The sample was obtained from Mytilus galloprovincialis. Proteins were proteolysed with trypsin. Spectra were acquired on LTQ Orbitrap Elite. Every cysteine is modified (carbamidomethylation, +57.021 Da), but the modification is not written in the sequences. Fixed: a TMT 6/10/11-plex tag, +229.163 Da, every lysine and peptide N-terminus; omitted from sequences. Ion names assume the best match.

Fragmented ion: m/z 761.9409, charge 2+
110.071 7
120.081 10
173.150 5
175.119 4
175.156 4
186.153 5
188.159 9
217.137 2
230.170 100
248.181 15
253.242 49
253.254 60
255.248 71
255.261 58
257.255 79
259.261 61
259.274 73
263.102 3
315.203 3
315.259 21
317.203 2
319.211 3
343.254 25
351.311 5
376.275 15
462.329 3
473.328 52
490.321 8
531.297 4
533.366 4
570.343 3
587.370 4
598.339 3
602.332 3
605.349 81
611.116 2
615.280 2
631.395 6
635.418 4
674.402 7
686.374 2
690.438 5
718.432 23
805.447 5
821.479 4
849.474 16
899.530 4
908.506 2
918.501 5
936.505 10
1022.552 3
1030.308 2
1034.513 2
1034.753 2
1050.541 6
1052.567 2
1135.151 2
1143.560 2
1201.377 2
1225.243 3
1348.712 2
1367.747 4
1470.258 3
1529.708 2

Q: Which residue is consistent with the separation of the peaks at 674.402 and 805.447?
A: For a gap of 131.045, the match is methionine (M), with residue mass 131.040.

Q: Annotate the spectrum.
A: 120.08 imm F, 230.17 tag ion, 315.26 a1, 343.25 b1, 376.28 y1, 462.33 a2, 473.33 y2, 490.32 b2, 570.34 y3-NH3, 587.37 y3, 605.35 b3, 674.40 y4, 690.44 a4, 718.43 b4, 805.45 y5, 821.48 a5, 849.47 b5, 908.51 a6, 918.50 b6-H2O, 936.51 b6, 1022.55 a7, 1050.54 b7

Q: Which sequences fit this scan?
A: {"LFDLMSNPK": 0.99}

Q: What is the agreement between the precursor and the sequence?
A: Since the calculated m/z is 761.9388, the error works out to +2.7 ppm.

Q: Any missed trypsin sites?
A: Missed cleavages: none.

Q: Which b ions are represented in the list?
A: b1, b2, b3, b4, b5, b6 and b7.

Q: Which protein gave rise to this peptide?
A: Vitellogenin (MGAL_10B083961, A0A8B6F3S5), residues 1332 to 1340.